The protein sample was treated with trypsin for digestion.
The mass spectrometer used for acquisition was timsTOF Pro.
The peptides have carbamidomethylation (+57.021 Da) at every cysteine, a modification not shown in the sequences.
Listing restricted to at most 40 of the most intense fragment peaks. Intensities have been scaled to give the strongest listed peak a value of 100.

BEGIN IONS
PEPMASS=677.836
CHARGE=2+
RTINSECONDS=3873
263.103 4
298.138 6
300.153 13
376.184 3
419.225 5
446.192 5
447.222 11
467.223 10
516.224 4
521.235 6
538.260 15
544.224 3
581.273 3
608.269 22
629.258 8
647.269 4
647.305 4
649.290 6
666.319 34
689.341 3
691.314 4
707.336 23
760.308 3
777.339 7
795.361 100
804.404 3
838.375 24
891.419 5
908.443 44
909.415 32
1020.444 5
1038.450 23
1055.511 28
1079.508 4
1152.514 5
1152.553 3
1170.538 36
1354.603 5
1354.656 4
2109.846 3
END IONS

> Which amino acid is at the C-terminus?
That is arginine (R).

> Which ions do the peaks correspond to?
467.223: y3+; 538.260: y4+; 666.319: y5+; 795.361: y6+; 908.443: y7+; 1055.511: y8+; 1170.538: y9+; 300.153: b3+; 447.222: b4+; 689.341: b6+; 521.235: y4-NH3+; 649.290: y5-NH3+; 891.419: y7-NH3+; 419.225: a4+; 1354.656: p+; 263.103: DF internal; 376.184: LDF internal

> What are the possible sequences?
ALDFIEQAYER [confident, 99%]
Probable second peptide in the scan: DSIEAMVSEMNK, 2+, precursor 677.30. Ions: 516.224: b5+; 608.269: y5+; 647.269: b6+; 707.336: y6+; 838.375: y7+; 909.415: y8+; 1038.450: y9+